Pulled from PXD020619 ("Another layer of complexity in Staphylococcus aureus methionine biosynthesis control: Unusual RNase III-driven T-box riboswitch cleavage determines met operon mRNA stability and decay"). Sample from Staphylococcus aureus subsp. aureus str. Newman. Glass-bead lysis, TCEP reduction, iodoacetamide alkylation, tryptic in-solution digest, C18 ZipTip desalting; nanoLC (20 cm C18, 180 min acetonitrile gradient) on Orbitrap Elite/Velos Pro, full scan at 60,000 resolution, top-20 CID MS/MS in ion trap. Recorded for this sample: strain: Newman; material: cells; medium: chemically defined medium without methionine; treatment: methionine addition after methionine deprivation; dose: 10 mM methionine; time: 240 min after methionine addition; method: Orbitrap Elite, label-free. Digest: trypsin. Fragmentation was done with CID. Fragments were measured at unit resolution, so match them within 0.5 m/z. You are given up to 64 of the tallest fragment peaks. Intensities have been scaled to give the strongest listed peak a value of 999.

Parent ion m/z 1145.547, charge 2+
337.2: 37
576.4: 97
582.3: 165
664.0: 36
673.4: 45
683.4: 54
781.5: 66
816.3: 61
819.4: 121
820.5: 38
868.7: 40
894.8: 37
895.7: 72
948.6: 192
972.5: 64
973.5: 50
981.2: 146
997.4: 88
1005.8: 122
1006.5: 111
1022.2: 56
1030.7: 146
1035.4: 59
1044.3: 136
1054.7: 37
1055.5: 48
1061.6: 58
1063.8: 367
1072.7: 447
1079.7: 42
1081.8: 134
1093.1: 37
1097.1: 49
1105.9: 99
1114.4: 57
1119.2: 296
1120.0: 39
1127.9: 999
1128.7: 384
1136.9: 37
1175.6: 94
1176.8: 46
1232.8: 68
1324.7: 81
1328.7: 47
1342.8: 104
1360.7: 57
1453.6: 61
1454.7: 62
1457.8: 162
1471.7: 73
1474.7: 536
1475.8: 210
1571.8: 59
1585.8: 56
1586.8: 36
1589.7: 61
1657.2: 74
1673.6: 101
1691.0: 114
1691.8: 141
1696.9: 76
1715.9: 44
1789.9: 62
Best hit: ETVGNVTDNK[Carbamidomethyl]NLENEGKEDK (0.75) / other (0.25)
What each peak is: 1474.7 y(12), 1072.7 b(19)^2, 1063.8 b(19)-H2O^2, 1475.8 y(12)+i, 948.6 y(8), 582.3 b(6)-H2O, 1457.8 y(12)-NH3, 1030.7 y(18)^2, 981.2 y(17)^2, 1691.8 y(14)+i, 819.4 y(7), 1691.0 y(14), 1342.8 b(12), 576.4 y(5), 1175.6 y(10), 1324.7 b(12)-H2O, 1696.9 b(15)-H2O, 1471.7 b(13), 895.7 y(15)^2, 1789.9 y(15), 1454.7 b(13)-NH3, 1589.7 y(13), 1571.8 y(13)-H2O, 1061.6 y(9), 1360.7 y(11), 1585.8 b(14), 683.4 b(7)-H2O, 1176.8 y(10)+i, 673.4 a(7), 820.5 y(7)+i, 1136.9 prec-H2O^2, 1586.8 b(14)+i